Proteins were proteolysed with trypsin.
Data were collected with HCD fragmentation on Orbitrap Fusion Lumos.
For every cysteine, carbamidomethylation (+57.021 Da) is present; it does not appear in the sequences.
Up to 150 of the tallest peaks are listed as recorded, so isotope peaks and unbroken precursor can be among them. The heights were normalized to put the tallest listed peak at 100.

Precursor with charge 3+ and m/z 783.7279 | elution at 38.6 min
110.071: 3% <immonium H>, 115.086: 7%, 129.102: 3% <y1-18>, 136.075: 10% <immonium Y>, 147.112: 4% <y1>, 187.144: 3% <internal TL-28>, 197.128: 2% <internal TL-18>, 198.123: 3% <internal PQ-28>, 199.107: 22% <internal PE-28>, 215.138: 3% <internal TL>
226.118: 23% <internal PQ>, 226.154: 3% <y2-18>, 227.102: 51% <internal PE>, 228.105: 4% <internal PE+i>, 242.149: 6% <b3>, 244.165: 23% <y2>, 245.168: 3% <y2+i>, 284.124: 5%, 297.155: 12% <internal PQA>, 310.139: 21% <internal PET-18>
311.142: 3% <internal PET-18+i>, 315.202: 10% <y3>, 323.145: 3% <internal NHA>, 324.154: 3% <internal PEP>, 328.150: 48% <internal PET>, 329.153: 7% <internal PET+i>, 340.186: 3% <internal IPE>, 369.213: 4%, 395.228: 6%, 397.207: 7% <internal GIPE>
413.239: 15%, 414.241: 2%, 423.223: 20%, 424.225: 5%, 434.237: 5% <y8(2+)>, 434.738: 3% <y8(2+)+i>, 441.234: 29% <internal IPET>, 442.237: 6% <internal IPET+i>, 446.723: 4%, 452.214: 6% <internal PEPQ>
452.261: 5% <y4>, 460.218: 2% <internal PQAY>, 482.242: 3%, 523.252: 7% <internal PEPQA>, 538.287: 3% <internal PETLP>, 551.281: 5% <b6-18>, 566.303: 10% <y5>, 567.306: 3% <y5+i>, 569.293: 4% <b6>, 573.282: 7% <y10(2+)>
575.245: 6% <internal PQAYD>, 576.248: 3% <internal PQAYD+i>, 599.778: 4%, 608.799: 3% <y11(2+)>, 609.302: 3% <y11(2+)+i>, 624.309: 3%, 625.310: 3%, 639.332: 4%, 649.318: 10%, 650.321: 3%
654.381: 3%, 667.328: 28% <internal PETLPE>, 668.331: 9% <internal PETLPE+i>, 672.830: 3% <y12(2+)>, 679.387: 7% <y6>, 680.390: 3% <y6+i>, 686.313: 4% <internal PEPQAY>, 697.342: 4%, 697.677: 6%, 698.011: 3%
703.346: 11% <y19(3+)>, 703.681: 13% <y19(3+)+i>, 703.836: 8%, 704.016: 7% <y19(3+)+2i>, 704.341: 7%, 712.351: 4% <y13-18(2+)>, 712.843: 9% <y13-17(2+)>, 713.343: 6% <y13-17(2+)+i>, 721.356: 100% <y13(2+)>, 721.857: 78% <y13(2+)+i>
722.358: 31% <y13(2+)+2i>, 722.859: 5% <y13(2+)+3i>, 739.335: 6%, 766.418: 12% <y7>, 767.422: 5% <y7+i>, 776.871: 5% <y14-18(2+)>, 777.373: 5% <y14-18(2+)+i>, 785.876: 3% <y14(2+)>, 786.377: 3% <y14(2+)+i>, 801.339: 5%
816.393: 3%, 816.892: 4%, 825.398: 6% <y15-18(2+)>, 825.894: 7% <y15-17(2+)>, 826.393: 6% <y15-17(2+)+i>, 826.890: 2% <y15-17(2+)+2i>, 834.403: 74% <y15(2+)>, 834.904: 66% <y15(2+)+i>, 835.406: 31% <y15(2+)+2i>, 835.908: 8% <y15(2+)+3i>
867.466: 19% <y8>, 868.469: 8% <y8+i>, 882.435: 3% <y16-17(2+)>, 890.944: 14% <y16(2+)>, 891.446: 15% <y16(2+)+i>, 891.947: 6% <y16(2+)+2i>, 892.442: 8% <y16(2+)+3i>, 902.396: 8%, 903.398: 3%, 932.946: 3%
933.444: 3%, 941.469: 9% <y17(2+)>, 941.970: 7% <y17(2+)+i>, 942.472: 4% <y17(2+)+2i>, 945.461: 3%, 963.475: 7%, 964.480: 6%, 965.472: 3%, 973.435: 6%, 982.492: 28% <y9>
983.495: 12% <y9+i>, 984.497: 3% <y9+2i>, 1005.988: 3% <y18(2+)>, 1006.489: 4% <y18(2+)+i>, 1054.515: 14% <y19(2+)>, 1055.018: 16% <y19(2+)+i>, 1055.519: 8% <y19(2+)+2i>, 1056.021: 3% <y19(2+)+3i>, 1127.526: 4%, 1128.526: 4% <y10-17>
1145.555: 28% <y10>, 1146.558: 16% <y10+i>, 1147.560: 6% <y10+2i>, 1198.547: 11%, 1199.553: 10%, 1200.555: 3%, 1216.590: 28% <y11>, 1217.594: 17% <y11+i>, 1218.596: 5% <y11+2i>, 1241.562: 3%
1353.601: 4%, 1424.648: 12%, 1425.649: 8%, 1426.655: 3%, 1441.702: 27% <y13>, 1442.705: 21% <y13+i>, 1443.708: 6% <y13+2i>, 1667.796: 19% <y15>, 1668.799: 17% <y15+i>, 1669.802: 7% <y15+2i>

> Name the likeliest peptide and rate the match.
AGIPETLPEPQAYDTSINHAPK (very strong, 99%)